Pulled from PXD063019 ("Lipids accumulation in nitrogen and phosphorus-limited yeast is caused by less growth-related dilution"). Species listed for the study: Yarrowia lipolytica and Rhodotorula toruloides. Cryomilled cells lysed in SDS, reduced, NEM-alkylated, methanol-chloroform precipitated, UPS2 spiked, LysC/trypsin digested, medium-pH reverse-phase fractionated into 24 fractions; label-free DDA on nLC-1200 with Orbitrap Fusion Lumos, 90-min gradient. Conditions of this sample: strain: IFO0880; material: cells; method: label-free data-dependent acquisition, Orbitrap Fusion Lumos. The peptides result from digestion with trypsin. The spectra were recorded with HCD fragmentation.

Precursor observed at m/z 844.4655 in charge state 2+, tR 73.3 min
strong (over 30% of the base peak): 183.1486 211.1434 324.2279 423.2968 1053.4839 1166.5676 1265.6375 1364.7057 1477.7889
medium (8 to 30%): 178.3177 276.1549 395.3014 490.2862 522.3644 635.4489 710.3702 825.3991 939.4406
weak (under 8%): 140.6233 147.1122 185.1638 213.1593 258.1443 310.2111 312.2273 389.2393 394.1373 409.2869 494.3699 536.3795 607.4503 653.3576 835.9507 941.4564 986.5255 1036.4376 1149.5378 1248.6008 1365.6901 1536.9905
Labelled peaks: 147.1122: y1; 183.1486: a2; 185.1638: internal LV-CO; 211.1434: b2; 213.1593: internal LV; 258.1443: y2-H2O; 276.1549: y2; 312.2273: internal LVV; 324.2279: b3; 389.2393: y3; 395.3014: a4; 423.2968: b4; 490.2862: y4; 494.3699: a5; 522.3644: b5; 607.4503: a6; 635.4489: b6; 710.3702: y6; 825.3991: y7; 835.9507: precursor-NH3 2+; 939.4406: y8; 1053.4839: y9; 1149.5378: y10-NH3; 1166.5676: y10; 1248.6008: y11-NH3; 1265.6375: y11; 1364.7057: y12; 1477.7889: y13
Sequences that fit:
#1 PILVVLNNDGYTIEK (99%)
Formula: C77H126N18O24
Error: -1.7 ppm
Explained intensity: 94%
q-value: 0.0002
Precursor neutral mass: 1686.916 Da